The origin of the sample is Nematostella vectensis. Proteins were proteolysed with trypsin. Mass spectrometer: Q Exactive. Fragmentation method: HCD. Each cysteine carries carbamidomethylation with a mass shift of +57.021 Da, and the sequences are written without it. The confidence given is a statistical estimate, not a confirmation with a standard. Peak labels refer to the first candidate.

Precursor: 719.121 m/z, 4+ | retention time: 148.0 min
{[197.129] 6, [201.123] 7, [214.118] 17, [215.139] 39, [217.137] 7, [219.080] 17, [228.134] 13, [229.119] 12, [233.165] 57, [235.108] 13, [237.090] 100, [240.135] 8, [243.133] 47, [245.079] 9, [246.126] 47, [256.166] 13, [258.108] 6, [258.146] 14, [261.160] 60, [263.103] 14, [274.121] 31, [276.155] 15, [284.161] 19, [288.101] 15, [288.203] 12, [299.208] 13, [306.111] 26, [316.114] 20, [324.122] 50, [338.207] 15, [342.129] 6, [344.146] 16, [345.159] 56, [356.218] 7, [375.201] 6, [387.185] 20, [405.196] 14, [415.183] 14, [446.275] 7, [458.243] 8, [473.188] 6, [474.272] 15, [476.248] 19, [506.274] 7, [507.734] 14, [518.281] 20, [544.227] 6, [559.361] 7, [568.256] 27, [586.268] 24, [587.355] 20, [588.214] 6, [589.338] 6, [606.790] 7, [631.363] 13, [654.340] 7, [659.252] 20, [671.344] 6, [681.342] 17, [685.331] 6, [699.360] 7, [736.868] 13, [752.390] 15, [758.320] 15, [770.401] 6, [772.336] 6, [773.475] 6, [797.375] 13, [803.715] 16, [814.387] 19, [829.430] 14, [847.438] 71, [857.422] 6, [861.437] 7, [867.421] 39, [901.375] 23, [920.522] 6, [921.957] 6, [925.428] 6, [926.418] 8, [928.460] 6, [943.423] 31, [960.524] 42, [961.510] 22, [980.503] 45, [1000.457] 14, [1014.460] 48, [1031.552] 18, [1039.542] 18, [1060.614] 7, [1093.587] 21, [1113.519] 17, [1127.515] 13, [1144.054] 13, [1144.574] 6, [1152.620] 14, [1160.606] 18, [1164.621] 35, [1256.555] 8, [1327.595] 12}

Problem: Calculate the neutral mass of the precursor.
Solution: 2872.455 Da. Working: subtract the proton mass 1.00728 from the m/z, then multiply by 4.

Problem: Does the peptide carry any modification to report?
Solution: Modifications to report: none.

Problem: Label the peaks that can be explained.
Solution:
| m/z | ion |
|---|---|
| 276.155 | y_2 |
| 405.196 | y_3 |
| 518.281 | y_4 |
| 631.363 | y_5 |
| 847.438 | y_7 |
| 960.524 | y_8 |
| 1031.552 | y_9 |
| 1160.606 | y_10 |
| 1144.054 | y_20++ |
| 261.160 | b_2 |
| 474.272 | b_5 |
| 587.355 | b_6 |
| 928.460 | b_9 |
| 736.868 | b_14++ |
| 857.422 | b_16++ |
| 921.957 | b_17++ |
| 258.146 | y_2-H2O |
| 387.185 | y_3-H2O |
| 829.430 | y_7-H2O |
| 233.165 | a_2 |
| 446.275 | a_5 |
| 559.361 | a_6 |
| 214.118 | int. VGG |
| 228.134 | int. GGL |
| 316.114 | int. EDA |
| 338.207 | int. LLE-H2O |
| 342.129 | int. PED |
| 356.218 | int. LLE |

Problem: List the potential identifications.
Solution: IFVGGLPEDATKEDIQEAIESLLEEK, very strong, 99%

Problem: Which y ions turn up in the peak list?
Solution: y2, y3, y4, y5, y7, y8, y9, y10 and y20.